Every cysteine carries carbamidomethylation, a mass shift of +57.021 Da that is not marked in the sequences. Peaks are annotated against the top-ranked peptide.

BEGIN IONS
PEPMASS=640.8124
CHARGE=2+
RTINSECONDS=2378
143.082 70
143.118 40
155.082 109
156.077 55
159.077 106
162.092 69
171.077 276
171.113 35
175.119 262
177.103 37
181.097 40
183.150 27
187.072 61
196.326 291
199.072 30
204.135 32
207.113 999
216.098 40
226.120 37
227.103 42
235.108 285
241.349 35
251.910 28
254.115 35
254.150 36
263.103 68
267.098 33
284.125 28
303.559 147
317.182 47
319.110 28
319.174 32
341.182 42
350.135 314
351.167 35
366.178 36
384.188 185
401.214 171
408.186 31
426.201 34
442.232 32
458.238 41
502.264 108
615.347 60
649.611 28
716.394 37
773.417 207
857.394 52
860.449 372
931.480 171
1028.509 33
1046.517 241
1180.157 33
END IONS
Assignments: 175.119 = y1 +R, 401.214 = y3 +PE, 502.264 = y4 +T, 615.347 = y5 +L, 716.394 = y6 +T, 773.417 = y7 +G, 860.449 = y8 +S, 931.480 = y9 +A, 1046.517 = y10 +D, 235.108 = b2 +SF, 350.135 = b3 +D, 384.188 = y3-NH3, 1028.509 = y10-H2O, 207.113 = a2, 159.077 = internal AS, 187.072 = internal DA, 216.098 = internal ASG, 227.103 = internal PE, 263.103 = internal FD
ID: SFDASGTLTPER 99%
Mods: none; Theoretical neutral mass: 1279.6044 Da; Precursor mass error: +4.5 ppm; Intensity explained: 66%; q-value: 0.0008; From protein: Olfactomedin like 3 (OLFML3, A0A5F5PWX1); Protein positions: 328-339; Order not shown by the fragments: S1-F2, P10-E11

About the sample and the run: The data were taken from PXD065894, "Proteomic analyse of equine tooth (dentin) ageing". This sample is of Equus caballus origin. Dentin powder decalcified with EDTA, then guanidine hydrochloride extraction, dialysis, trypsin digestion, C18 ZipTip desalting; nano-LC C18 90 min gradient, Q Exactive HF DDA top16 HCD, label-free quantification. The protein sample was treated with trypsin for digestion. MS used: Q Exactive HF.